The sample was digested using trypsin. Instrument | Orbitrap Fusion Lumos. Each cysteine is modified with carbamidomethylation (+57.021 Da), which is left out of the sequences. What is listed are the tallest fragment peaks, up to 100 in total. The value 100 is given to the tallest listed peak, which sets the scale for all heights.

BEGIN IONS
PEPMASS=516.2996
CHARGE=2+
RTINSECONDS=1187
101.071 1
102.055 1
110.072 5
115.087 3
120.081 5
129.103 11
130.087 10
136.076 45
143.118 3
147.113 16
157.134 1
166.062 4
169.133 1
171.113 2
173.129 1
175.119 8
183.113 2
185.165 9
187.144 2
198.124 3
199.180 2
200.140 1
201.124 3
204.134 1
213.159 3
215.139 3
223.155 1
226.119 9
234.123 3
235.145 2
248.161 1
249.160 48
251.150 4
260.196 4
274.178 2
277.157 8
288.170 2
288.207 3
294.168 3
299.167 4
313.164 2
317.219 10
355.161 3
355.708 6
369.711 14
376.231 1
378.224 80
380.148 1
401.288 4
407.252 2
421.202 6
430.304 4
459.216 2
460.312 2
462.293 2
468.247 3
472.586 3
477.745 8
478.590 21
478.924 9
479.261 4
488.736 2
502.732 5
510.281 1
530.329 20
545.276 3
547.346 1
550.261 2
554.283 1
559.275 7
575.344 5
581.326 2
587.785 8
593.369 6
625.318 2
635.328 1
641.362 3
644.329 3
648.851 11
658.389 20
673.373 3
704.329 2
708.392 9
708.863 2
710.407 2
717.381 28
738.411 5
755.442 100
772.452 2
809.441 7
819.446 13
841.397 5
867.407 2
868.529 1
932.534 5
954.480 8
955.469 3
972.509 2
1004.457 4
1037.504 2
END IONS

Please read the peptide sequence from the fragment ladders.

With a charge of 2+, the precursor at m/z 516.2996 amounts to 1030.585 Da as a neutral molecule.

Series: y; read from: C-terminus; start: water plus a proton (19.018):
y1 175.119: +156.101 = R
y2 288.207: +113.088 = L/I
y3 401.288: +113.081 = L/I
y4 530.329: +129.041 = E
y5 658.389: +128.060 = Q
y6 755.442: +97.053 = P
y7 868.529: +113.087 = L/I
Whole peptide (MH+) minus the last y ion: 163.06 = Y

So the match is YLPQEIIR, and its mass works out to 1030.581 Da. Caveat: nothing in these steps tells L from I.

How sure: almost certain
Peak assignments: immonium Q at 101.071, immonium E at 102.055, immonium Y at 136.076, y1 at 175.119, internal PQ-CO at 198.124, internal PQ at 226.119, a2 at 249.160, b2 at 277.157, y2 at 288.207, internal PQE at 355.161, y6-NH3++ at 369.711, y6++ at 378.224, y3 at 401.288, internal LPQE at 468.247, y4 at 530.329, internal PQEII at 581.326, y5-NH3 at 641.362, y5 at 658.389, y6-NH3 at 738.411, y6 at 755.442, y7 at 868.529
Likely interfering peptide: IHRPAYTDYIGIK [z=3] - y1 at 147.113, b2 at 251.150, y2 at 260.196, y3 at 317.219, b3 at 407.252, y4 at 430.304, b5 at 575.344, y5 at 593.369, y6 at 708.392, y7 at 809.441, b8 at 954.480, y8 at 972.509